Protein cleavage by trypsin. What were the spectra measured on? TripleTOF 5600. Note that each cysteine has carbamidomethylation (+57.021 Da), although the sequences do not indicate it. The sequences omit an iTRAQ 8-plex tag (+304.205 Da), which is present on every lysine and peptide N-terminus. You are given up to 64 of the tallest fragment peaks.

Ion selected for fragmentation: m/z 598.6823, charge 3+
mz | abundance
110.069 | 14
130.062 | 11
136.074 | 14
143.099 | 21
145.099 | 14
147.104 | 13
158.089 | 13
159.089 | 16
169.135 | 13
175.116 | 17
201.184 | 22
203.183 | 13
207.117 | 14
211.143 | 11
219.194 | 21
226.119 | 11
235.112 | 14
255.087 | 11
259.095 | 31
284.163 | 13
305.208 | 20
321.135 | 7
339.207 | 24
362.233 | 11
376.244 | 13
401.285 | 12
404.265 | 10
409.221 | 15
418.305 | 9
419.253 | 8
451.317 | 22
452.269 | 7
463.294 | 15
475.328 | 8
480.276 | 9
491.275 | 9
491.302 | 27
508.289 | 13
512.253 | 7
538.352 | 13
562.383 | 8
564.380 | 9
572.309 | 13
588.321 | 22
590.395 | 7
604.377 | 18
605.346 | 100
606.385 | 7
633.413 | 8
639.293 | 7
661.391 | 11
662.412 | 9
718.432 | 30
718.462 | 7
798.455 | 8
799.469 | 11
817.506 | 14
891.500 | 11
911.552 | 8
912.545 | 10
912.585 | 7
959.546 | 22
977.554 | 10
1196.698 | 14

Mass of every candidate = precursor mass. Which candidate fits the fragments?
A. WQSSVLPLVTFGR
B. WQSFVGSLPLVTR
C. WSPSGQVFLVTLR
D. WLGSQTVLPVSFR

D fits best. Matched b and y ion counts: 1 for A, 1 for B, 1 for C and 9 for D.

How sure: very high, 99%
Annotated peaks:
159.089: immonium W
175.116: y1
284.163: PVS internal
409.221: y3
463.294: a1
491.302: b1
508.289: y4
588.321: y5-NH3
604.377: b2
605.346: y5
633.413: a3
661.391: b3
718.432: y6
799.469: y7-H2O
817.506: y7
959.546: b6-H2O
977.554: b6